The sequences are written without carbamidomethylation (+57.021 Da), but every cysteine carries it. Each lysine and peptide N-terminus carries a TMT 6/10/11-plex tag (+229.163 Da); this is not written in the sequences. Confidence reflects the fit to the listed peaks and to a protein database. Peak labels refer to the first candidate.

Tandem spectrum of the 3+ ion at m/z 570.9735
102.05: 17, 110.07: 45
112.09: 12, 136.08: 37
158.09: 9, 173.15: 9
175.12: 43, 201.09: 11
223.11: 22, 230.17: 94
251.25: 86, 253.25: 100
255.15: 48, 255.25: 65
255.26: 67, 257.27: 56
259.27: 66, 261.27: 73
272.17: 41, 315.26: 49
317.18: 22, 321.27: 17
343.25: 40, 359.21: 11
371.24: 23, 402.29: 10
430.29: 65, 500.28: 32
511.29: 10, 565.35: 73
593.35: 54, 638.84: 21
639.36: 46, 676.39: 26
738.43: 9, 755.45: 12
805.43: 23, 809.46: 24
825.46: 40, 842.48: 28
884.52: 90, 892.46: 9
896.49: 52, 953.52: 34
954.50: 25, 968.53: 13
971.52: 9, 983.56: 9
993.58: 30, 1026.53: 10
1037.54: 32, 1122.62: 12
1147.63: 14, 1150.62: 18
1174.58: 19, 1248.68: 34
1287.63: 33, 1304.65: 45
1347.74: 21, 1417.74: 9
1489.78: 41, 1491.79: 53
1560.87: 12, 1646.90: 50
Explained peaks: 175.12: y1; 272.17: y2; 371.24: y3; 500.28: y4; 755.45: y6; 842.48: y7; 971.52: y8; 343.25: b1; 430.29: b2; 593.35: b3; 158.09: y1-17; 255.15: y2-17; 639.36: y5-17; 825.46: y7-17; 953.52: y8-18; 954.50: y8-17; 676.39: b4-64; 805.43: b5-64; 892.46: b6-64; 1147.63: b8-64; 315.26: a1; 402.29: a2; 565.35: a3; 102.05: imm. E; 112.09: imm. R-17; 136.08: imm. Y; 230.17: intact tag
Peptide matches:
1) ISYM(ox)ESVREVPR	secure
Modifications: oxidation on M4
Molecular formula: C71[13C]4H124N19[15N]O23S
Error: +0.8 ppm
Explained intensity: 41%
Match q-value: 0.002
Stretches of unproven order: V7-R8

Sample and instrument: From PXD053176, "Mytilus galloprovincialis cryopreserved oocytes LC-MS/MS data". Organism: Mytilus galloprovincialis. The sample: material: oocytes; multiplexed conditions: seawater control, DMSO 1.5 M, ethylene glycol 1.5 M, each cryoprotectant with flash freezing or monitored slow freezing; fraction: 4. The digest was prepared with trypsin. Note that the instrument was LTQ Orbitrap Elite.